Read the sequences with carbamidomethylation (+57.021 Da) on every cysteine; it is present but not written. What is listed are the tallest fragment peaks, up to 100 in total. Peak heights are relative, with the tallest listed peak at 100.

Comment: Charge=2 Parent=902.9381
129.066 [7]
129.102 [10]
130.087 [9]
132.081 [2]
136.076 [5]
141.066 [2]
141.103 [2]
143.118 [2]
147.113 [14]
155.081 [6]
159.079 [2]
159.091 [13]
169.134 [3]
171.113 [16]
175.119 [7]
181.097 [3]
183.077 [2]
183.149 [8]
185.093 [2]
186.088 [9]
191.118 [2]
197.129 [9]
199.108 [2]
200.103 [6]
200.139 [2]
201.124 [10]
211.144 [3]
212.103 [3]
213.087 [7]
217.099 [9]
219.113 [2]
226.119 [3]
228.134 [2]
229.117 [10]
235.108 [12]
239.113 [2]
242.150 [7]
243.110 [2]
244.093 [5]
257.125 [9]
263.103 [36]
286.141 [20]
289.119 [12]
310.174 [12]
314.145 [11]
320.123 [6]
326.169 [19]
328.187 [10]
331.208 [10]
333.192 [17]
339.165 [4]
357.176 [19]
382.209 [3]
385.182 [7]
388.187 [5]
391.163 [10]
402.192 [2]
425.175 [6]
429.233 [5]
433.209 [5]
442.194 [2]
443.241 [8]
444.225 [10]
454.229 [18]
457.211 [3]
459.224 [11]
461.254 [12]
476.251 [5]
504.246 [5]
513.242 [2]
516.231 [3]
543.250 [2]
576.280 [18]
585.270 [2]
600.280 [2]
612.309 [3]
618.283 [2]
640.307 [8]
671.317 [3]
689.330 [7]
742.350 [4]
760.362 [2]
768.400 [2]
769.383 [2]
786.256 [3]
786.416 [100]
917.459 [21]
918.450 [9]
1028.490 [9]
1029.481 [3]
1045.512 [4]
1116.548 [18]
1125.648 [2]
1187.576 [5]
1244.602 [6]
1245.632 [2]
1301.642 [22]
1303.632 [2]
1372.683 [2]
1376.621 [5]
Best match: FDLGAGGAAQMPLDQWK
Confidence: 0.99
Other contenders: -
PTMs: none
Formula: C81H121N21O24S
Intensity explained: 71%
Bonds covered: 13 of 16
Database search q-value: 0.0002
Residues whose order the peaks leave open: F1-D2, L3-G4, P12-L13
Explained peaks: 129.066 is internal-GA, 129.102 is y1-H2O, 130.087 is y1-NH3, 143.118 is internal-LG-CO, 147.113 is y1, 159.091 is Imm-W, 171.113 is internal-LG, 183.149 is internal-PL-CO, 186.088 is internal-GAG, 200.103 is internal-AQ, 201.124 is internal-DL-CO, 211.144 is internal-PL, 229.117 is internal-DL, 235.108 is a2, 242.150 is internal-LGA, 243.110 is internal-GAGG, 244.093 is internal-DQ, 257.125 is internal-AGGA, 263.103 is b2, 286.141 is internal-DLG, 326.169 is internal-PLD, 333.192 is y2, 357.176 is internal-LDQ, 433.209 is b4, 443.241 is y3-H2O, 444.225 is y3-NH3, 454.229 is internal-PLDQ, 457.211 is internal-MPLD, 461.254 is y3, 476.251 is a5, 504.246 is b5, 543.250 is b6-H2O, 576.280 is y4, 600.280 is b7-H2O, 618.283 is b7, 640.307 is internal-PLDQW, 671.317 is b8-H2O, 689.330 is b8, 742.350 is b9-H2O, 760.362 is b9, 768.400 is y6-H2O, 769.383 is y6-NH3, 786.416 is y6, 917.459 is y7, 1028.490 is y8-NH3, 1045.512 is y8, 1116.548 is y9, 1187.576 is y10, 1244.602 is y11, 1301.642 is y12, 1372.683 is y13

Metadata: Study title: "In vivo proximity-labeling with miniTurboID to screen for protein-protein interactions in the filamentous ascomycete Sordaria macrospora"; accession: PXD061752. Organism of origin: Sordaria macrospora. The sample: material: mycelium, biotin affinity-enriched proteins; medium: Biomalt maize medium. Proteins were digested with trypsin. Instrument = Q Exactive HF. Where isotope peaks gave a fragment's charge, it was converted to its singly charged m/z.